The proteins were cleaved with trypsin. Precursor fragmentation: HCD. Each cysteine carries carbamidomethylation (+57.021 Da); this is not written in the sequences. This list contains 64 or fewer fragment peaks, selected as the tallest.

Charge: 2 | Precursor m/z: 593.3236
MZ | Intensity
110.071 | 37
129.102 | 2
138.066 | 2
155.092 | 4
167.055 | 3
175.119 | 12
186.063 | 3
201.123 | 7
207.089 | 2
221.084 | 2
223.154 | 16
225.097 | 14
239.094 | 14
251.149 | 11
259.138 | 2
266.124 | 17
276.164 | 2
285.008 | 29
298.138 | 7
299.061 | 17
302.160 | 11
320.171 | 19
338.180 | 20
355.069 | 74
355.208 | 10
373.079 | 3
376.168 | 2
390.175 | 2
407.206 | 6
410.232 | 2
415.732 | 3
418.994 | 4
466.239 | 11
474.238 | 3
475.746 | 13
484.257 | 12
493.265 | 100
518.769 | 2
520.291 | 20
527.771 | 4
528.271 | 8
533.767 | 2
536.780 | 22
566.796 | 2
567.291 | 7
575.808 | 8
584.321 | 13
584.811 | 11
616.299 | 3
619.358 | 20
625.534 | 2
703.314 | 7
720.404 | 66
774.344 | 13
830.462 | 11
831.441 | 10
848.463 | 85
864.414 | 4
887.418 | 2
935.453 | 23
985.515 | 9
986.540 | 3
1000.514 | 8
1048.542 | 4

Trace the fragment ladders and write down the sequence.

The precursor m/z of 593.3236 at charge 2+ translates to a neutral mass of 1184.633 Da.

From a start of water plus a proton (19.018), the y ions read from the C-terminal end:
y1 175.119: +156.101 = R
y2 276.164: +101.045 = T
y3 407.206: +131.042 = M
y4 520.291: +113.085 = L/I
y5 619.358: +99.067 = V
y6 720.404: +101.046 = T
y7 848.463: +128.059 = Q
y8 985.515: +137.052 = H
Remaining mass between the last y ion and MH+: 200.12 = a gap that may be L/I + S, or T + V (this step gives no order)

b fragments, read from the N-terminus, starting with one proton (1.007):
b2 201.123: +200.116 = a gap that may be L/I + S, or T + V (this step gives no order)
b3 338.180: +137.057 = H
b4 466.239: +128.059 = Q
b5 567.291: +101.052 = T

Combined: {200.116}HQTVLMTR. These steps give only the mass of each gap. I and L are not distinguished.

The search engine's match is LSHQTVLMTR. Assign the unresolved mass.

Gap 200.116 -> LS (200.116)
The peptide's calculated mass is 1184.634 Da.

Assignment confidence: 99%
Labelled peaks:
175.119  y1
276.164  y2
407.206  y3
520.291  y4
619.358  y5
720.404  y6
848.463  y7
985.515  y8
493.265  y8++
536.780  y9++
201.123  b2
338.180  b3
466.239  b4
567.291  b5
259.138  y2-NH3
390.175  y3-NH3
831.441  y7-NH3
415.732  y7-H2O++
484.257  y8-H2O++
527.771  y9-H2O++
528.271  y9-NH3++
320.171  b3-H2O
584.321  precursor-H2O++
584.811  precursor-NH3++
207.089  int. SH-H2O
225.097  int. SH
266.124  int. HQ
110.071  immonium H